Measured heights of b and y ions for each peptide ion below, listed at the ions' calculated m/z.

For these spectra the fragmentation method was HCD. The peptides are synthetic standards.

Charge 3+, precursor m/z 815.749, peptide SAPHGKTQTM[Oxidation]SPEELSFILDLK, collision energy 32
* 147.11	63% (y1)
* 159.08	17% (b2)
* 260.20	100% (y2)
* 375.22	40% (y3)
* 393.19	21% (b4)
* 488.31	45% (y4)
* 571.77	18% (b11++)
* 601.39	31% (y5)
* 620.29	16% (b12++)
* 652.36	39% (y11++)
* 684.81	24% (b13++)
* 748.46	28% (y6)
* 749.34	24% (b14++)
* 805.88	22% (b15++)
* 807.41	20% (b8)
* 835.49	87% (y7)
* 948.58	46% (y8)
* 1027.03	16% (y18++)
* 1077.62	48% (y9)
* 1095.56	20% (y19++)
* 1206.66	30% (y10)
* 1303.71	89% (y11)
* 1390.75	33% (y12)

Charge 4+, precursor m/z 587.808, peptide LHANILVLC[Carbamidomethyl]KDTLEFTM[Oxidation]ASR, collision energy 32
* 175.12	11% (y1)
* 251.15	43% (b2)
* 262.15	18% (y2)
* 291.14	20% (y5++)
* 322.19	15% (b3)
* 331.70	9% (b6++)
* 333.19	48% (y3)
* 364.67	14% (y6++)
* 436.23	32% (b4)
* 480.22	69% (y4)
* 549.31	100% (b5)
* 581.27	69% (y5)
* 639.36	9% (b11++)
* 662.40	57% (b6)
* 689.88	24% (b12++)
* 728.34	43% (y6)
* 737.84	17% (y12++)
* 761.47	53% (b7)
* 794.38	18% (y13++)
* 810.94	13% (b14++)
* 843.91	15% (y14++)
* 857.38	25% (y7)
* 874.55	18% (b8)
* 1034.58	6% (b9)
* 1186.54	9% (y10)

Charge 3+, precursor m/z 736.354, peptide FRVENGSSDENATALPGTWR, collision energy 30
* 175.12	4% (y1)
* 308.66	22% (y5++)
* 361.20	3% (y2)
* 365.21	2% (y6++)
* 403.25	2% (b3)
* 519.27	7% (y4)
* 532.29	4% (b4)
* 561.25	5% (b10++)
* 616.32	100% (y5)
* 618.27	7% (b11++)
* 646.33	3% (b5)
* 653.79	14% (b12++)
* 703.35	4% (b6)
* 709.34	4% (y13++)
* 729.40	26% (y6)
* 790.38	7% (b7)
* 800.44	32% (y7)
* 877.42	5% (b8)
* 901.49	25% (y8)
* 972.53	4% (y9)
* 992.44	13% (b9)
* 1121.49	11% (b10)
* 1235.53	5% (b11)
* 1306.57	5% (b12)
* 1591.73	3% (b15)

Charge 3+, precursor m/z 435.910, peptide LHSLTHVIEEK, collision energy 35
* 147.11	72% (y1)
* 251.15	100% (b2)
* 276.16	57% (y2)
* 309.18	4% (y5++)
* 338.18	58% (b3)
* 345.19	43% (b6++)
* 377.71	34% (y6++)
* 394.72	26% (b7++)
* 405.20	25% (y3)
* 428.23	23% (y7++)
* 451.27	19% (b4)
* 484.77	7% (y8++)
* 515.79	6% (b9++)
* 518.28	65% (y4)
* 528.29	36% (y9++)
* 552.31	13% (b5)
* 580.31	9% (b10++)
* 596.82	12% (y10++)
* 617.35	43% (y5)
* 689.37	16% (b6)
* 754.41	16% (y6)
* 788.44	6% (b7)
* 855.46	14% (y7)

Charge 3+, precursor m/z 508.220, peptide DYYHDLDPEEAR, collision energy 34
* 175.12	69% (y1)
* 246.16	31% (y2)
* 279.10	9% (b2)
* 301.15	96% (y5++)
* 347.63	3% (b5++)
* 358.66	2% (y6++)
* 375.20	58% (y3)
* 404.17	3% (b6++)
* 461.68	2% (b7++)
* 504.24	58% (y4)
* 541.25	10% (y9++)
* 579.22	8% (b4)
* 601.29	100% (y5)
* 622.78	6% (y10++)
* 694.25	24% (b5)
* 807.33	8% (b6)
* 922.36	22% (b7)
* 944.43	6% (y8)

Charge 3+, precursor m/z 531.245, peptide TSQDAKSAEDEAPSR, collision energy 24
* 180.11	11% (y3++)
* 189.09	37% (b2)
* 215.62	4% (y4++)
* 337.66	4% (y6++)
* 359.20	48% (y3)
* 430.24	27% (y4)
* 459.71	7% (b9++)
* 481.21	8% (y9++)
* 517.23	7% (b10++)
* 545.26	17% (y10++)
* 559.28	13% (y5)
* 580.78	17% (y11++)
* 581.75	14% (b11++)
* 617.27	7% (b12++)
* 638.29	65% (y12++)
* 674.31	20% (y6)
* 702.32	100% (y13++)
* 745.84	31% (y14++)
* 803.35	6% (y7)
* 961.42	5% (y9)

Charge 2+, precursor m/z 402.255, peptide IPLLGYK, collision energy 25
* 147.11	2% (y1)
* 211.14	8% (b2)
* 297.19	1% (y5++)
* 310.18	1% (y2)
* 324.23	3% (b3)
* 345.71	100% (y6++)
* 367.20	6% (y3)
* 437.31	1% (b4)
* 480.28	15% (y4)
* 494.33	1% (b5)
* 593.37	21% (y5)
* 657.40	1% (b6)
* 690.42	70% (y6)

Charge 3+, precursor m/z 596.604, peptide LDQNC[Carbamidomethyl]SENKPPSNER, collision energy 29
* 175.12	4% (y1)
* 229.12	27% (b2)
* 350.17	49% (y6++)
* 357.18	10% (b3)
* 414.22	5% (y7++)
* 471.24	9% (y8++)
* 505.24	2% (y4)
* 535.76	7% (y9++)
* 579.28	26% (y10++)
* 602.29	31% (y5)
* 631.25	4% (b5)
* 659.30	37% (y11++)
* 699.34	86% (y6)
* 716.32	75% (y12++)
* 780.35	73% (y13++)
* 827.44	3% (y7)
* 837.86	100% (y14++)
* 961.37	4% (b8)
* 1089.46	3% (b9)

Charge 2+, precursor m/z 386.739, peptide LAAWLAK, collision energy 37
* 147.11	51% (y1)
* 185.13	52% (b2)
* 218.15	100% (y2)
* 256.17	9% (b3)
* 259.16	1% (y4++)
* 331.23	68% (y3)
* 442.24	21% (b4)
* 517.31	19% (y4)
* 555.33	1% (b5)
* 588.35	17% (y5)
* 659.39	16% (y6)